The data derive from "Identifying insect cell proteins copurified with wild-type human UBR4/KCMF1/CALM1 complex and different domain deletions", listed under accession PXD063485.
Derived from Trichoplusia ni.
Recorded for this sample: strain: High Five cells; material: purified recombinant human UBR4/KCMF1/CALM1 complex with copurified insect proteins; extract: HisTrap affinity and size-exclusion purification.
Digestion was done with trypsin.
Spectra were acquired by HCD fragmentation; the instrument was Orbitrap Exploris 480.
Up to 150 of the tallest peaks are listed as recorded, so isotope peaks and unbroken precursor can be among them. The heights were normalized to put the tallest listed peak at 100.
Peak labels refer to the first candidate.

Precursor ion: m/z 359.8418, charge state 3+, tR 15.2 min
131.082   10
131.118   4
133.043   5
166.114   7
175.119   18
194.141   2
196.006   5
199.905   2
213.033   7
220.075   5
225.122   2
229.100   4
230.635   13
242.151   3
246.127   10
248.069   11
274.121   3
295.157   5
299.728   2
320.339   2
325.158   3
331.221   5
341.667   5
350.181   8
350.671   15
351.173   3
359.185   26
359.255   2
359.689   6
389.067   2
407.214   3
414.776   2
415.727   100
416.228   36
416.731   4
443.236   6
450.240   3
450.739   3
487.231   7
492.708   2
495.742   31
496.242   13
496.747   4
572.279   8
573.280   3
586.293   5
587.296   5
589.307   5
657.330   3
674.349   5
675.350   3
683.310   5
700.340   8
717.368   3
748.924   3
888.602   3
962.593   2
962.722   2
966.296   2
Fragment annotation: imm C(cam) (133.043), y2(2+) (166.114), y1 (175.119), a2 (220.075), y3(2+) (230.635), int LQ (242.151), int C[Carbamidomethyl]L-CO (246.127), b2 (248.069), int C[Carbamidomethyl]L (274.121), y4(2+) (295.157), y2 (331.221), y5-H2O(2+) (350.181), y5-NH3(2+) (350.671), y5-NH3(2+) 13C (351.173), y6-NH3(2+) (407.214), y6(2+) (415.727), y6(2+) 13C (416.228), y6(2+) 13C2 (416.731), y3-NH3 (443.236), y7-NH3(2+) (487.231), y7(2+) (495.742), y7(2+) 13C (496.242), y7(2+) 13C2 (496.747), y4-NH3 (572.279), y4-NH3 13C (573.280), y4 (589.307), y5-NH3 (700.340), y5 (717.368)
Rank 1: SC[Carbamidomethyl]LQEERR (0.99)
Mods: carbamidomethylation on C2; Molecular formula: C41H72N16O16S; Precursor mass error: +0.3 ppm; Bonds covered: 7 of 7; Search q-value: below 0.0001; Stretches of unproven order: none